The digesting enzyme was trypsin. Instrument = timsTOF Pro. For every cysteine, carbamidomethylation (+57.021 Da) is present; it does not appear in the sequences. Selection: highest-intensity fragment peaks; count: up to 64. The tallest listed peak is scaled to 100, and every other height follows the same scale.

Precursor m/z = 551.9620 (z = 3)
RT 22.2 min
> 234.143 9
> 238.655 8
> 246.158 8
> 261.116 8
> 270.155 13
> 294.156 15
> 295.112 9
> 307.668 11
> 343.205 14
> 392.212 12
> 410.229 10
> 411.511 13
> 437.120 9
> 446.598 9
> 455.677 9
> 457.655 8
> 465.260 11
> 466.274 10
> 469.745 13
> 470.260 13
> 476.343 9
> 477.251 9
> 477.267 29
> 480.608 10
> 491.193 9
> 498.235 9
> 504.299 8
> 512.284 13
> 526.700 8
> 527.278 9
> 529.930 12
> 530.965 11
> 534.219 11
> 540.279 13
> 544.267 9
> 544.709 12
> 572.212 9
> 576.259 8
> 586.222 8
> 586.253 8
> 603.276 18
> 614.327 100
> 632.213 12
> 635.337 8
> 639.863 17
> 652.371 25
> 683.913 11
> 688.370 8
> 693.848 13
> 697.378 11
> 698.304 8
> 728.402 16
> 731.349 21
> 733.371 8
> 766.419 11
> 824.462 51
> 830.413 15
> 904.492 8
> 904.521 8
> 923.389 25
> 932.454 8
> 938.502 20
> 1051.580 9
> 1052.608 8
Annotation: 614.327 = y6, 824.462 = y8, 477.267 = y5, 652.371 = b6-64, 938.502 = y9, 603.276 = b5, 639.863 = y12(2+), 830.413 = b7, 294.156 = internal HGV, 307.668 = y6(2+), 697.378 = y13(2+), 234.143 = y2, 1051.580 = y10, 586.253 = b5-17, 688.370 = y13-18(2+)
Candidate peptides:
1. M[+15.9949]LDLNINPIHGVSSK [confident]
Modified residues: oxidation on M1
Formula: C71H120N20O23S
Calculated mass: 1652.8556 Da
Matched intensity: 40%
Bond coverage: 8 of 14
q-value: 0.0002
Measured neutral mass: 1652.864 Da
Order not shown by the fragments: M1-L2, L4-N5, P8-I9, G11-S13, S14-K15